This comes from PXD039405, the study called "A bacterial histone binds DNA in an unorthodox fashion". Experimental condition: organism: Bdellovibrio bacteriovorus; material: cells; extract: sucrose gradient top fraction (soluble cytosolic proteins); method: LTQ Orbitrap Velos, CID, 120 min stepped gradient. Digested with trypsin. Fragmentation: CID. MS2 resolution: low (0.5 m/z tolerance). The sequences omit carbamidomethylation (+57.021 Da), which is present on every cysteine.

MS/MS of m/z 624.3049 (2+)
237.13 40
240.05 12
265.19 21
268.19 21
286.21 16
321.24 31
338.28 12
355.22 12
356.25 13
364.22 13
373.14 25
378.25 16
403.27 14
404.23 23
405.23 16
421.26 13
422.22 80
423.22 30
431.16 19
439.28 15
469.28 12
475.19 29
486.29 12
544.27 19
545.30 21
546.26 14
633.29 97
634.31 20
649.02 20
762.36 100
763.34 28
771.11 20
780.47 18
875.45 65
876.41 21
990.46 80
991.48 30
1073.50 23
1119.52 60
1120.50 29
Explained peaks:
240.05  b2-H2O
355.22  b3-H2O
356.25  b3-NH3
373.14  b3
469.28  b4-NH3
475.19  y3
486.29  b4
544.27  y4-H2O
545.30  y4-NH3
633.29  y5
634.31  y5 M+1
762.36  y6
763.34  y6 M+1
875.45  y7
876.41  y7 M+1
990.46  y8
991.48  y8 M+1
1073.50  b9
1119.52  y9
1120.50  y9 M+1
Sequences that fit: {"KEDLEASYHR": "99%"}
Modifications: none; Matched intensity: 61%; Backbone bonds with an ion: 7 of 9; From protein: beta-N-acetylhexosaminidase (hydA, Q6URH9); Observed mass: 1246.595 Da; Order taken from the database: A6-S7, Y8-H9